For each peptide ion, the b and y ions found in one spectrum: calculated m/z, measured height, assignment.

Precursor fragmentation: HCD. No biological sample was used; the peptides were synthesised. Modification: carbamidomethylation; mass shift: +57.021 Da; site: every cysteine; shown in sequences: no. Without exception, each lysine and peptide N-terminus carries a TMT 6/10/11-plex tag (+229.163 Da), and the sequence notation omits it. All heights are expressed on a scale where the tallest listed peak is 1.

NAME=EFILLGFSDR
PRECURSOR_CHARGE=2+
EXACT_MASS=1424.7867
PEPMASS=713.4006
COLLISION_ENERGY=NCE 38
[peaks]
MZ=175.119|INT=1.000 <y1>;
MZ=290.146|INT=0.050 <y2>;
MZ=359.213|INT=0.490 <b1>;
MZ=377.178|INT=0.040 <y3>;
MZ=506.281|INT=0.370 <b2>;
MZ=524.246|INT=0.030 <y4>;
MZ=581.268|INT=0.130 <y5>;
MZ=619.365|INT=0.390 <b3>;
MZ=694.352|INT=0.100 <y6>;
MZ=732.449|INT=0.370 <b4>;
MZ=807.436|INT=0.110 <y7>;
MZ=845.533|INT=0.120 <b5>;
MZ=902.555|INT=0.140 <b6>;
MZ=920.520|INT=0.080 <y8>;
MZ=1049.623|INT=0.030 <b7>;
MZ=1067.588|INT=0.140 <y9>;
MZ=1136.655|INT=0.010 <b8>;
MZ=1251.682|INT=0.060 <b9>

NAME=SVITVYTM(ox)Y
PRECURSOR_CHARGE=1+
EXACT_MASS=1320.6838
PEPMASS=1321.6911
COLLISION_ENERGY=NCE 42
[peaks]
MZ=317.202|INT=0.960 <b1>;
MZ=416.271|INT=1.000 <b2>;
MZ=529.355|INT=0.730 <b3>;
MZ=630.402|INT=0.620 <b4>;
MZ=729.471|INT=0.110 <b5>;
MZ=892.534|INT=0.030 <b6>

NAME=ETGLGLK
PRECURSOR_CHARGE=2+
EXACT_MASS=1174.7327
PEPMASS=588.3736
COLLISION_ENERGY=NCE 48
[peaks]
MZ=359.213|INT=1.000 <b1>;
MZ=376.276|INT=0.920 <y1>;
MZ=460.260|INT=0.420 <b2>;
MZ=489.360|INT=0.170 <y2>;
MZ=517.282|INT=0.730 <b3>;
MZ=546.381|INT=0.440 <y3>;
MZ=630.366|INT=0.290 <b4>;
MZ=659.465|INT=0.080 <y4>;
MZ=687.387|INT=0.390 <b5>;
MZ=716.487|INT=0.110 <y5>;
MZ=800.472|INT=0.060 <b6>;
MZ=817.534|INT=0.120 <y6>

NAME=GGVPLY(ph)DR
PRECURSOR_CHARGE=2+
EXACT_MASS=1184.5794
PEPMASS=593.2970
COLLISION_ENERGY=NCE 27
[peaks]
MZ=175.119|INT=1.000 <y1>;
MZ=287.192|INT=0.120 <b1>;
MZ=290.146|INT=0.040 <y2>;
MZ=344.213|INT=0.100 <b2>;
MZ=443.282|INT=0.950 <b3>;
MZ=533.176|INT=0.050 <y3>;
MZ=653.418|INT=0.180 <b5>;
MZ=743.312|INT=0.570 <y5>;
MZ=842.381|INT=0.050 <y6>;
MZ=896.448|INT=0.090 <b6>;
MZ=1011.475|INT=0.570 <b7>

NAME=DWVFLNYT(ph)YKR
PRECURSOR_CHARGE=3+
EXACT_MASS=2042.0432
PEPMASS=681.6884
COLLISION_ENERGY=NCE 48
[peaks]
MZ=175.119|INT=0.470 <y1>;
MZ=266.692|INT=0.050 <y2^2>;
MZ=345.197|INT=1.000 <b1>;
MZ=348.224|INT=0.100 <y3^2>;
MZ=531.276|INT=0.790 <b2>;
MZ=577.284|INT=0.020 <y6^2>;
MZ=630.345|INT=0.840 <b3>;
MZ=695.440|INT=0.040 <y3>;
MZ=777.413|INT=0.440 <b4>;
MZ=890.497|INT=0.090 <b5>;
MZ=1004.540|INT=0.050 <b6>

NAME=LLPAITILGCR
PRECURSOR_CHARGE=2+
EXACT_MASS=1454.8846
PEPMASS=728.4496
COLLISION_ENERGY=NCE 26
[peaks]
MZ=175.119|INT=0.080 <y1>;
MZ=343.254|INT=0.420 <b1>;
MZ=392.171|INT=0.030 <y3>;
MZ=456.338|INT=0.910 <b2>;
MZ=505.255|INT=0.030 <y4>;
MZ=553.391|INT=0.020 <b3>;
MZ=557.326|INT=0.040 <y10^2>;
MZ=618.339|INT=0.020 <y5>;
MZ=624.428|INT=0.040 <b4>;
MZ=737.512|INT=0.060 <b5>;
MZ=832.471|INT=0.030 <y7>;
MZ=838.560|INT=0.050 <b6>;
MZ=903.508|INT=0.030 <y8>;
MZ=951.644|INT=0.070 <b7>;
MZ=1000.561|INT=1.000 <y9>;
MZ=1064.728|INT=0.080 <b8>;
MZ=1113.645|INT=0.310 <y10>;
MZ=1121.750|INT=0.030 <b9>;
MZ=1281.780|INT=0.040 <b10>

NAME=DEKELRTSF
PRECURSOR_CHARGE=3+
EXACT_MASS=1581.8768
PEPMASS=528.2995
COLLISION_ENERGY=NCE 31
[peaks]
MZ=166.086|INT=0.212 <y1>;
MZ=253.118|INT=0.151 <y2>;
MZ=345.197|INT=0.212 <b1>;
MZ=416.252|INT=0.151 <b3^2>;
MZ=474.240|INT=0.091 <b2>;
MZ=480.774|INT=1.000 <b4^2>;
MZ=537.316|INT=0.273 <b5^2>;
MZ=555.329|INT=0.121 <y7^2>;
MZ=619.851|INT=0.394 <y8^2>;
MZ=623.351|INT=0.455 <y5>;
MZ=752.394|INT=0.030 <y6>

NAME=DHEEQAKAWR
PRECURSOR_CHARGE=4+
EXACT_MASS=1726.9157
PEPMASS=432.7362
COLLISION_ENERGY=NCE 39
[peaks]
MZ=175.119|INT=0.340 <y1>;
MZ=241.632|INT=0.550 <b2^2>;
MZ=306.153|INT=0.420 <b3^2>;
MZ=345.197|INT=1.000 <b1>;
MZ=361.198|INT=0.110 <y2>;
MZ=370.674|INT=0.210 <b4^2>;
MZ=395.250|INT=0.200 <y4^2>;
MZ=430.769|INT=0.520 <y5^2>;
MZ=432.235|INT=0.190 <y3>;
MZ=432.903|INT=0.070 <b7^3>;
MZ=434.704|INT=0.110 <b5^2>;
MZ=456.582|INT=0.020 <b8^3>;
MZ=461.916|INT=0.040 <y9^3>;
MZ=470.222|INT=0.020 <b6^2>;
MZ=482.256|INT=0.910 <b2>;
MZ=494.798|INT=0.520 <y6^2>;
MZ=518.609|INT=0.030 <b9^3>;
MZ=559.319|INT=0.450 <y7^2>;
MZ=611.299|INT=0.090 <b3>;
MZ=623.841|INT=0.200 <y8^2>;
MZ=740.341|INT=0.060 <b4>

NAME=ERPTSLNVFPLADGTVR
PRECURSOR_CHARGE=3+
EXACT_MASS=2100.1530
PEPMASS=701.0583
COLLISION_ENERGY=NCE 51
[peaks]
MZ=175.119|INT=0.850 <y1>;
MZ=258.161|INT=0.080 <b2^2>;
MZ=274.187|INT=0.110 <y2>;
MZ=359.213|INT=0.280 <b1>;
MZ=375.235|INT=0.030 <y3>;
MZ=400.727|INT=0.170 <b5^2>;
MZ=432.257|INT=1.000 <y4>;
MZ=457.269|INT=0.140 <b6^2>;
MZ=514.290|INT=0.580 <b7^2>;
MZ=515.314|INT=0.200 <b2>;
MZ=547.283|INT=0.090 <y5>;
MZ=563.825|INT=0.080 <b8^2>;
MZ=618.321|INT=0.180 <y6>;
MZ=637.359|INT=0.030 <b9^2>;
MZ=713.414|INT=0.040 <b4>;
MZ=731.405|INT=0.160 <y7>;
MZ=800.446|INT=0.090 <b5>;
MZ=828.457|INT=0.180 <y8>;
MZ=913.530|INT=0.080 <b6>;
MZ=975.526|INT=0.020 <y9>;
MZ=1027.573|INT=0.260 <b7>;
MZ=1126.642|INT=0.020 <b8>

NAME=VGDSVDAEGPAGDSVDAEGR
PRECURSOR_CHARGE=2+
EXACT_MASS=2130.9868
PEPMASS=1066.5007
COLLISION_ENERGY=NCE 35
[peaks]
MZ=175.119|INT=0.120 <y1>;
MZ=232.140|INT=0.390 <y2>;
MZ=329.239|INT=0.300 <b1>;
MZ=361.183|INT=0.040 <y3>;
MZ=386.260|INT=0.070 <b2>;
MZ=432.220|INT=1.000 <y4>;
MZ=501.287|INT=0.950 <b3>;
MZ=547.247|INT=0.110 <y5>;
MZ=588.319|INT=0.240 <b4>;
MZ=646.315|INT=0.040 <y6>;
MZ=687.387|INT=0.170 <b5>;
MZ=733.348|INT=0.890 <y7>;
MZ=802.414|INT=0.980 <b6>;
MZ=848.374|INT=0.060 <y8>;
MZ=873.452|INT=0.240 <b7>;
MZ=905.396|INT=0.100 <y9>;
MZ=976.433|INT=0.030 <y10>;
MZ=1002.494|INT=0.500 <b8>;
MZ=1059.516|INT=0.280 <b9>;
MZ=1073.486|INT=0.180 <y11>;
MZ=1130.507|INT=0.570 <y12>;
MZ=1156.568|INT=0.030 <b10>;
MZ=1227.605|INT=0.090 <b11>;
MZ=1259.550|INT=0.110 <y13>;
MZ=1284.627|INT=0.050 <b12>;
MZ=1330.587|INT=0.810 <y14>;
MZ=1399.654|INT=0.280 <b13>;
MZ=1445.614|INT=0.160 <y15>;
MZ=1486.686|INT=0.040 <b14>;
MZ=1544.682|INT=0.070 <y16>;
MZ=1585.754|INT=0.030 <b15>;
MZ=1631.714|INT=0.420 <y17>;
MZ=1700.781|INT=0.160 <b16>;
MZ=1746.741|INT=0.040 <y18>;
MZ=1803.763|INT=0.170 <y19>;
MZ=1900.861|INT=0.030 <b18>;
MZ=1957.882|INT=0.060 <b19>

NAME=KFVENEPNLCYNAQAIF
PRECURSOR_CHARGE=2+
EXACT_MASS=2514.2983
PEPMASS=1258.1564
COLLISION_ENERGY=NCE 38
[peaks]
MZ=166.086|INT=0.050 <y1>;
MZ=279.170|INT=0.050 <y2>;
MZ=587.428|INT=0.580 <b1>;
MZ=708.898|INT=1.000 <b8^2>;
MZ=734.497|INT=0.340 <b2>;
MZ=765.440|INT=0.410 <b9^2>;
MZ=833.565|INT=0.270 <b3>;
MZ=845.455|INT=0.180 <b10^2>;
MZ=926.987|INT=0.040 <b11^2>;
MZ=962.608|INT=0.270 <b4>;
MZ=984.008|INT=0.080 <b12^2>;
MZ=1019.527|INT=0.060 <b13^2>;
MZ=1076.651|INT=0.330 <b5>;
MZ=1205.693|INT=0.480 <b6>;
MZ=1302.746|INT=0.020 <b7>;
MZ=1416.789|INT=0.110 <b8>;
MZ=1529.873|INT=0.050 <b9>

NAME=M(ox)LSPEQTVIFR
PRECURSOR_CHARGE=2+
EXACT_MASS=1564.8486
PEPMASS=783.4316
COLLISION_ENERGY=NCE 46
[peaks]
MZ=175.119|INT=1.000 <y1>;
MZ=322.187|INT=0.250 <y2>;
MZ=435.271|INT=0.190 <y3>;
MZ=534.340|INT=0.210 <y4>;
MZ=577.322|INT=0.220 <b3>;
MZ=635.388|INT=0.100 <y5>;
MZ=674.374|INT=0.020 <b4>;
MZ=763.446|INT=0.250 <y6>;
MZ=803.417|INT=0.070 <b5>;
MZ=892.489|INT=0.060 <y7>;
MZ=931.476|INT=0.030 <b6>;
MZ=989.541|INT=0.400 <y8>;
MZ=1076.573|INT=0.150 <y9>;
MZ=1131.592|INT=0.050 <b8>;
MZ=1189.658|INT=0.110 <y10>

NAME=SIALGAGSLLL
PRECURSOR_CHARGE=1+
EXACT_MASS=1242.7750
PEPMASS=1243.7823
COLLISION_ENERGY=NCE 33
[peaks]
MZ=245.186|INT=0.020 <y2>;
MZ=317.202|INT=0.280 <b1>;
MZ=430.286|INT=0.490 <b2>;
MZ=501.323|INT=1.000 <b3>;
MZ=614.407|INT=0.800 <b4>;
MZ=630.382|INT=0.010 <y7>;
MZ=671.429|INT=0.570 <b5>;
MZ=742.466|INT=0.470 <b6>;
MZ=743.466|INT=0.020 <y8>;
MZ=799.488|INT=0.300 <b7>;
MZ=814.503|INT=0.010 <y9>;
MZ=886.520|INT=0.580 <b8>;
MZ=999.604|INT=0.390 <b9>;
MZ=1112.688|INT=0.340 <b10>